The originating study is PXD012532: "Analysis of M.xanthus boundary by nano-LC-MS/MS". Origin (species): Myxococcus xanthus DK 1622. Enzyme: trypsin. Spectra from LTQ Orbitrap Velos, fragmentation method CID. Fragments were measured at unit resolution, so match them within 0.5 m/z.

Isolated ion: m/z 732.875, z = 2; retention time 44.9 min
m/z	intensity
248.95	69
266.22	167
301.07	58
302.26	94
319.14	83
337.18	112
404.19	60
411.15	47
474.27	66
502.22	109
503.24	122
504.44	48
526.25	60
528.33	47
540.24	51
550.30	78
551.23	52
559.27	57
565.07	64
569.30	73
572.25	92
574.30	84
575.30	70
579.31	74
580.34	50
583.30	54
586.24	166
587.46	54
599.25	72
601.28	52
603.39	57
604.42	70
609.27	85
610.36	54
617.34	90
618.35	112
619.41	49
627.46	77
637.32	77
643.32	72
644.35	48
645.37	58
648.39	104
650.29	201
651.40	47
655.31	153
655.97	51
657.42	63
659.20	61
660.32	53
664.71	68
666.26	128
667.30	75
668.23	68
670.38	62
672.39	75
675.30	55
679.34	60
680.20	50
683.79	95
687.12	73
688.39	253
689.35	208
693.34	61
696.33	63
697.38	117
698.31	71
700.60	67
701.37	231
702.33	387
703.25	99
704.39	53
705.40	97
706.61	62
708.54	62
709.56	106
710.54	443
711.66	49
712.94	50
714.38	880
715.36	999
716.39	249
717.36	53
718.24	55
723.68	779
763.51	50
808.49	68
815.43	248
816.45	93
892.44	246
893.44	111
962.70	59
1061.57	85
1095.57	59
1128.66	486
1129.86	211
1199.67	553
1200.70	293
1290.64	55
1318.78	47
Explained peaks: y(3) (404.19) | y(4) (503.24) | y(5) (574.30) | y(6) (645.37) | y(7) (702.33) | y(8) (815.43) | y(11) (1128.66) | y(12) (1199.67) | b(2) (266.22) | b(3) (337.18) | b(6) (650.29) | b(7) (763.51) | b(11) (1061.57) | b(13) (1318.78) | y(13)-H2O++ (655.31) | b(3)-H2O (319.14) | a(13) (1290.64) | p-H2O++ (723.68) | b(6) isotope (651.40) | y(7) isotope (703.25) | y(8) isotope (816.45) | y(12) isotope (1200.70)
Interpretation: HQAPTDIGAAVQEK - near certain, 99%
Mods: none; Theoretical neutral mass: 1463.7369 Da; Matched intensity: 33%; Bonds covered: 9 of 13; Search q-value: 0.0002; From protein: GST N-terminal domain-containing protein (MXAN_6790, Q1CXG6); Position in protein: 163-176; Taxon: Myxococcus xanthus; Neutral mass: 1463.735 Da; Stretches of unproven order: H1-Q2, P4-D6, Q12-E13